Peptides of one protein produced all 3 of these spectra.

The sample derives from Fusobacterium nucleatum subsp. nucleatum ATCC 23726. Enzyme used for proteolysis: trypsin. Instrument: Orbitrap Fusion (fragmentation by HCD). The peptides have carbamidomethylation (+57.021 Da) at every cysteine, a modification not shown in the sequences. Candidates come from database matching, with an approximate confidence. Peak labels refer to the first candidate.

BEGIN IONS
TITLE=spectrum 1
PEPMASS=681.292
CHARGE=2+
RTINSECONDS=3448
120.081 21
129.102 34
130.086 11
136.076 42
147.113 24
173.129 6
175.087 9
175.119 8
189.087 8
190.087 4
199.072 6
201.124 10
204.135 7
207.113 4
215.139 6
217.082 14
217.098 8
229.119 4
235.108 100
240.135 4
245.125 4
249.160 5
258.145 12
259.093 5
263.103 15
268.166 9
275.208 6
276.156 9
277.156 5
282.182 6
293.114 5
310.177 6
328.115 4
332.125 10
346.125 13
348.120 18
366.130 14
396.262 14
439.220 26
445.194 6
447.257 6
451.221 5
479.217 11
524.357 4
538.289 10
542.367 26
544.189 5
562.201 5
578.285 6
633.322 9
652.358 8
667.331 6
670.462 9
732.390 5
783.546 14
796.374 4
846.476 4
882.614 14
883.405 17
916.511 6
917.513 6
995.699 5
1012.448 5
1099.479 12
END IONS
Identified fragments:
147.113  y1 +K
276.156  y2 +E
439.220  y3 +Y
538.289  y4 +V
667.331  y5 +E
796.374  y6 +E
883.405  y7 +S
1012.448  y8 +E
1099.479  y9 +S
263.103  b2 +DF
129.102  y1-H2O
130.086  y1-NH3
258.145  y2-H2O
332.125  b3-H2O
235.108  a2
189.087  int. SE-CO
199.072  int. SE-H2O
201.124  int. EV-CO
217.082  int. SE
229.119  int. EV
259.093  int. EE
293.114  int. YE
328.115  int. ESE-H2O
346.125  int. ESE
445.194  int. SEEV
120.081  immonium F
136.076  immonium Y
Best candidate: DFSESEEVYEK
How sure: high
Close rivals: none found

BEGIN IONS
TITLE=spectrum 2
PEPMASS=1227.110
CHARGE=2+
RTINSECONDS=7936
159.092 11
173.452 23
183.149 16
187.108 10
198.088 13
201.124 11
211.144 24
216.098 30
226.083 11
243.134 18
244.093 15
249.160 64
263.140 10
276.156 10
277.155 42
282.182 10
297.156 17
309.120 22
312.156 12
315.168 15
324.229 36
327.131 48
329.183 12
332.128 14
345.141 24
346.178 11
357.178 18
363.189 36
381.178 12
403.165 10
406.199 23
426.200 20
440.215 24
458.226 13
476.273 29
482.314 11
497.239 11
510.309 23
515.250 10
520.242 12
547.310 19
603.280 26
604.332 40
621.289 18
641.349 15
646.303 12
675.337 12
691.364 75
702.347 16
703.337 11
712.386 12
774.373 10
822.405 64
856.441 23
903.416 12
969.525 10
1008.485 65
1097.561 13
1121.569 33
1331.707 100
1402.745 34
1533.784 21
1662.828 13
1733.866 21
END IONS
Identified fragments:
276.156  y2 +EK
363.189  y3 +S
476.273  y4 +L
547.310  y5 +A
604.332  y6 +G
691.364  y7 +S
822.405  y8 +M
1008.485  y9 +W
1121.569  y10 +L
1331.707  y12 +PI
1402.745  y13 +A
1533.784  y14 +M
1662.828  y15 +E
1733.866  y16 +A
277.155  b2 +YL
406.199  b3 +E
520.242  b4 +N
621.289  b5 +T
603.280  b5-H2O
702.347  b6-H2O
703.337  b6-NH3
774.373  b7-NH3
903.416  b8-NH3
249.160  a2
183.149  int. PI-CO
198.088  int. NT-H2O
201.124  int. TV
211.144  int. PI
216.098  int. NT
226.083  int. EN-H2O
243.134  int. LE
244.093  int. EN
282.182  int. API
297.156  int. NTV-H2O
315.168  int. NTV
324.229  int. PIL
327.131  int. ENT-H2O
329.183  int. SGAL
332.128  int. AEM
345.141  int. ENT
357.178  int. LEN
403.165  int. AEMA
458.226  int. LENT
510.309  int. PILW
641.349  int. PILWM
159.092  immonium W
Best candidate: YLENTVAEMAPILWMSGALSEK
How sure: high
Close rivals: none found

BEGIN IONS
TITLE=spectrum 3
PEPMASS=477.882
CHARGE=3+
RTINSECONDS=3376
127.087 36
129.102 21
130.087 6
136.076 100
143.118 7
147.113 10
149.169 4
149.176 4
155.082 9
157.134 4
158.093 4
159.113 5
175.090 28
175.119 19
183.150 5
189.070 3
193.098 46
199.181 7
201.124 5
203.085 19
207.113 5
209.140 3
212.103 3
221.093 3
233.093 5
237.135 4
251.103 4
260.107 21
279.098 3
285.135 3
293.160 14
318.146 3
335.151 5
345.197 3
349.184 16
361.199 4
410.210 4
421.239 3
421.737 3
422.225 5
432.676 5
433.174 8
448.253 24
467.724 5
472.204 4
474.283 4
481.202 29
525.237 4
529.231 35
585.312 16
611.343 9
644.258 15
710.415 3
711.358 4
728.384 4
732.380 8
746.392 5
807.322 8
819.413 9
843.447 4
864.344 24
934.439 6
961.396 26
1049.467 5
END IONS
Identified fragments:
175.119  y1 +R
349.184  y3 +SS
448.253  y4 +V
585.312  y5 +H
293.160  y5^2
732.380  y6 +F
819.413  y7 +S
410.210  y7^2
221.093  b2 +GY
158.093  y1-NH3
193.098  a2
472.204  precursor-NH3^3
136.076  immonium Y
Best candidate: GYYDNSFHVSSR
How sure: fairly high
Close rivals: GYYNDSFHVSSR, very low
Probable co-eluting peptide: AMGLPPGYDGHCR (3+), giving b2 203.085, b3 260.107, y2 335.151, y4 529.231, y5 644.258, y6 807.322, y7 864.344, y8 961.396

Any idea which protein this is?
Anaerobic ribonucleoside-triphosphate reductase (nrdD, D5RA83).

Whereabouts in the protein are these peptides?
YLENTVAEMAPILWMSGALSEK (471-492), DFSESEEVYEK (527-537), GYYDNSFHVSSR (592-603).

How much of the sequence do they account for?
Of the 728 residues in the protein, the peptides cover 45, or 6%.